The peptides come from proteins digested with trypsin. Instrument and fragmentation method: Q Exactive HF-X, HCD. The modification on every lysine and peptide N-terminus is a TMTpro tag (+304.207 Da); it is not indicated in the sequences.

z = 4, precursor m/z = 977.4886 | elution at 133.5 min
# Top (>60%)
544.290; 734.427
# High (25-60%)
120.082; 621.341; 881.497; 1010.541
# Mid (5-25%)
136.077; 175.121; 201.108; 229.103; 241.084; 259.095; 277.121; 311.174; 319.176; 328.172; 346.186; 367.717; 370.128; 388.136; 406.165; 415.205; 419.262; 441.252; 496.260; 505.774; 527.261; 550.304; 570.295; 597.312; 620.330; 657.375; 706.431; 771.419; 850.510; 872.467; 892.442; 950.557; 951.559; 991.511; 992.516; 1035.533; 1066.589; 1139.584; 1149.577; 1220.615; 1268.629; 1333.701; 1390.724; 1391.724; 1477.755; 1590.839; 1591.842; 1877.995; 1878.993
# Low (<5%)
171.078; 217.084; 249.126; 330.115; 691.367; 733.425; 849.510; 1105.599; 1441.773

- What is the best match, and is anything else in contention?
  NMALFEEEMDTSPMVSSLLSGLANYTNLPQGSR 99%

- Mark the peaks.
  734.427 is b4; 544.290 is y5; 621.341 is b3; 120.082 is imm F; 881.497 is b5; 1010.541 is b6; 872.467 is y8; 259.095 is internal EE; 1220.615 is y11; 1149.577 is y10; 1477.755 is y14; 277.121 is internal FE; 229.103 is internal PM; 1268.629 is b8; 550.304 is b2; 1139.584 is b7; 1391.724 is y13 isotope; 241.084 is internal EE-H2O; 1390.724 is y13; 1035.533 is y9; 771.419 is y7; 328.172 is internal PMV; 657.375 is y6; 1591.842 is y15 isotope; 415.205 is internal SPMV; 406.165 is internal FEE; 175.121 is y1; 419.262 is b1; 1590.839 is y15; 201.108 is internal PM-CO; 527.261 is y5-NH3; 319.176 is y3; 136.077 is imm Y; 1878.993 is y18 isotope; 706.431 is a4; 1333.701 is y12; 1877.995 is y18; 217.084 is internal DT; 249.126 is internal FE-CO

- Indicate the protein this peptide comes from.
  Solute carrier family 12 member 5 (Slc12a5, Q91V14), residues 67 to 99.

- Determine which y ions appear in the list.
  y1, y3, y5, y6, y7, y8, y9, y10, y11, y12, y13, y14, y15 and y18.

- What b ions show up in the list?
  b1, b2, b3, b4, b5, b6, b7 and b8.

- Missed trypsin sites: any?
  It has none.